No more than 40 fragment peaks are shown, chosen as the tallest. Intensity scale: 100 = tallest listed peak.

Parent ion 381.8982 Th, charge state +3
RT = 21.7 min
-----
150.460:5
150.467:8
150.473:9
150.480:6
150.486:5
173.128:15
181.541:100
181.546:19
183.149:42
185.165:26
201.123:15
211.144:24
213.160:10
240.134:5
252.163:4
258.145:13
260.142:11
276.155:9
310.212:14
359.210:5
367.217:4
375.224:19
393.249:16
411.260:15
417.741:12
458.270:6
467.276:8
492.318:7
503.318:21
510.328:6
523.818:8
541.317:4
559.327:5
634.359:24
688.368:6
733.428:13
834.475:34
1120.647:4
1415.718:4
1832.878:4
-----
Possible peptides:
  PLVTVMKVEK, 0.99
Mods: none
Source protein: 26S proteasome regulatory subunit 4 (PSMC1, P62191)
Position in protein: 169-178
Measured neutral mass: 1142.673 Da
Residues whose order the peaks leave open: E9-K10
Fragment assignments:
ion	m/z
int VT-CO	173.128
a2	183.149
int LV-CO	185.165
int VT	201.123
b2	211.144
int LV	213.160
y4++	252.163
y2-H2O	258.145
int MK	260.142
y2	276.155
b3	310.212
int VMK	359.210
y6++	367.217
y3	375.224
b4-H2O	393.249
b4	411.260
y7++	417.741
y8-H2O++	458.270
y8++	467.276
b5-H2O	492.318
y4	503.318
b5	510.328
y9++	523.818
y5	634.359
y6	733.428
y7	834.475

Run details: The sample is from Homo sapiens. The sample: strain: HCT116; material: cells; genotype: RPN11 biotin-TEV tagged knock-in; treatment: in situ SDA UV crosslinking. The digestion used trypsin. MS used: Orbitrap Eclipse.